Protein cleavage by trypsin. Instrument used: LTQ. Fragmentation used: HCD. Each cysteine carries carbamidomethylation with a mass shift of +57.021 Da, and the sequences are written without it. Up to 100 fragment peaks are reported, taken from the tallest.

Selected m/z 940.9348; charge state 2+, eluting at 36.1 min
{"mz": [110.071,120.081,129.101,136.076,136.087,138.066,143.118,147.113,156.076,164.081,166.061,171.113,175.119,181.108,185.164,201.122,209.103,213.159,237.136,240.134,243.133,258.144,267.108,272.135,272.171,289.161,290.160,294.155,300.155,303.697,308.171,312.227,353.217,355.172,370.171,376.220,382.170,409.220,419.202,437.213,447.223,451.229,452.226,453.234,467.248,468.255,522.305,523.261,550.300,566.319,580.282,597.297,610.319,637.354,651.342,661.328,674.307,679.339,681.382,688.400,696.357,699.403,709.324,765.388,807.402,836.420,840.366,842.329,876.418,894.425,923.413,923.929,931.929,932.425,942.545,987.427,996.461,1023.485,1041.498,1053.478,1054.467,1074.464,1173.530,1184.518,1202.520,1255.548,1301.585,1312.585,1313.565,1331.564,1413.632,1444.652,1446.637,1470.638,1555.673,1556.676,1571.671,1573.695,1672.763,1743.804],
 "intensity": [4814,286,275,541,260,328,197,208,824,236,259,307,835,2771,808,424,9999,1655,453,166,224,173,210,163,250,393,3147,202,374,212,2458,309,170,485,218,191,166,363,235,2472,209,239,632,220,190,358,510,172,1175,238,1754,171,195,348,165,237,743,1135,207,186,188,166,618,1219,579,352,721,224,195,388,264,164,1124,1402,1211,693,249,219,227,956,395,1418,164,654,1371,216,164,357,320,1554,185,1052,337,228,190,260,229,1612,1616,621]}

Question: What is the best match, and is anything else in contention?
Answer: HAVELEQSFMEGAYNR
Estimated probability: 99%

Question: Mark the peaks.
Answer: 209.103: b2, 110.071: Imm-H, 290.160: b3-H2O, 181.108: a2, 437.213: b4, 308.171: b3, 580.282: y5, 1672.763: y14, 1573.695: y13, 1331.564: y11, 1074.464: y9, 932.425: parent-NH3^2, 1202.520: y10, 550.300: b5, 679.339: b6, 931.929: parent-H2O^2, 1444.652: y12, 175.119: y1, 840.366: y7, 987.427: y8, 1184.518: y10-H2O, 452.226: y3, 1743.804: y15, 709.324: y6, 807.402: b7, 136.076: Imm-Y, 522.305: a5, 289.161: y2, 894.425: b8, 300.155: int. AVE, 409.220: a4, 1313.565: y11-H2O, 171.113: int. AV, 120.081: Imm-F, 1556.676: y13-NH3, 661.328: b6-H2O, 419.202: b4-H2O, 1041.498: b9, 243.133: int. EL, 1023.485: b9-H2O, 143.118: int. AV-CO, 876.418: b8-H2O, 1555.673: y13-H2O, 523.261: y4, 651.342: a6, 1301.585: b11, 272.135: y2-NH3

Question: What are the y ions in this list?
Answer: y1, y2, y3, y4, y5, y6, y7, y8, y9, y10, y11, y12, y13, y14 and y15.

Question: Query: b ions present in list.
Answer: b2, b3, b4, b5, b6, b7, b8, b9 and b11.

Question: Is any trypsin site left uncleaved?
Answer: No.